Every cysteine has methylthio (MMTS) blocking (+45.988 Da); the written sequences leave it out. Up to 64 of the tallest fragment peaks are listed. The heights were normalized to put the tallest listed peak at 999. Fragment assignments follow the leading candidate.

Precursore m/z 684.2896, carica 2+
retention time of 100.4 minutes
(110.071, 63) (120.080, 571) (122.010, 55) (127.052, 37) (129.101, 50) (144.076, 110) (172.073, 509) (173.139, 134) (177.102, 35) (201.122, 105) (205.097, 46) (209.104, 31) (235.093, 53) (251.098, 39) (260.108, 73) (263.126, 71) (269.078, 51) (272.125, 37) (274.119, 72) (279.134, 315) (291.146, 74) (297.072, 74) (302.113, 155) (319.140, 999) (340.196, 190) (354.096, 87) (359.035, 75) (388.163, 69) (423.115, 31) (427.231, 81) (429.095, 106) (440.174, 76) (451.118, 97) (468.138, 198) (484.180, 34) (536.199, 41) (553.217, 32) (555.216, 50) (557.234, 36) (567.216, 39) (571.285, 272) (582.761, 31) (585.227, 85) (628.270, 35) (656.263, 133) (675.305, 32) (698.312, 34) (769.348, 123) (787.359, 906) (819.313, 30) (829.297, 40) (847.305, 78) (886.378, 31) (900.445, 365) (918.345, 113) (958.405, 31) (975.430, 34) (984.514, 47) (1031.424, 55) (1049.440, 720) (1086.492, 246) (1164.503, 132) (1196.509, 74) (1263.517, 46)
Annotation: {"340.20": "y3", "427.23": "y4", "571.29": "y6", "787.36": "y8", "900.45": "y9", "1049.44": "y10", "1196.51": "y11", "172.07": "b2", "319.14": "b3", "468.14": "b4", "769.35": "y8-H2O", "1031.42": "y10-H2O", "302.11": "b3-NH3", "144.08": "a2", "291.15": "a3", "177.10": "internal GF-CO", "205.10": "internal GF", "209.10": "internal HA", "269.08": "internal FC-CO", "297.07": "internal FC", "354.10": "internal GFC", "110.07": "imm(H)", "120.08": "imm(F)"}
Proposed peptides: {"NGFCITDGSSHAL": 0.99}
PTMs: only the fixed ones | Molecular formula: C56H86N16O20S2 | Theoretical neutral mass: 1366.5646 Da | Mass error: +0.1 ppm | Protein: Sushi domain-containing protein (HPBE_LOCUS13571, A0A183FY74) | Protein's organism: Heligmosomoides polygyrus | Precursor neutral mass: 1366.565 Da | Specificity: one end was not made by the enzyme | Order not shown by the fragments: N1-G2, T6-D7, G8-S9, H11-L13

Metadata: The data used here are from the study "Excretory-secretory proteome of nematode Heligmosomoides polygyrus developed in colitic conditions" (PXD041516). The sample derives from Heligmosomoides polygyrus bakeri. The sample: material: excretory-secretory products; time: L4 stage (6 days post infection). Digestion enzyme: trypsin. Acquired on LTQ Orbitrap Elite.